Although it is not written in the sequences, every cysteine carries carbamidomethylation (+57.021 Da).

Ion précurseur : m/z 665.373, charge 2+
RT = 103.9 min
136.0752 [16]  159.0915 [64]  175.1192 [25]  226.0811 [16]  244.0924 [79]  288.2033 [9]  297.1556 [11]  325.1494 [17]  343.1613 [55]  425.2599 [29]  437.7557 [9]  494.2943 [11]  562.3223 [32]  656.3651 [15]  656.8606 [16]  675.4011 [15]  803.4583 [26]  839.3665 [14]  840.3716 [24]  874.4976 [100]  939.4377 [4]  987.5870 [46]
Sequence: ENVIAQLHHLR (99%)
Share of listed intensity explained: 79%
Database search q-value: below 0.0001
Source protein: Carbonic anhydrase (cynT, Q88RM9)
Location: 173-183
Measured neutral mass: 1328.731 Da
Assigned peaks: 175.1192 [y_1]; 226.0811 [b_2-H2O]; 244.0924 [b_2]; 288.2033 [y_2]; 325.1494 [b_3-H2O]; 343.1613 [b_3]; 425.2599 [y_3]; 437.7557 [y_7 2+]; 494.2943 [y_8 2+]; 562.3223 [y_4]; 656.3651 [parent-H2O 2+]; 656.8606 [parent-NH3 2+]; 675.4011 [y_5]; 803.4583 [y_6]; 874.4976 [y_7]; 987.5870 [y_8]

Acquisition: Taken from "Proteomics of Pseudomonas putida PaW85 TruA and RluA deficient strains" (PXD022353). The sample was taken from Pseudomonas putida KT2440. Experimental condition: strain: PaW85 (KT2440 isogenic); material: whole cells; genotype: wild type; medium: M9 glucose + casamino acids; time: mid-log phase. The protein sample was treated with trypsin for digestion. Instrument of acquisition: LTQ Orbitrap XL.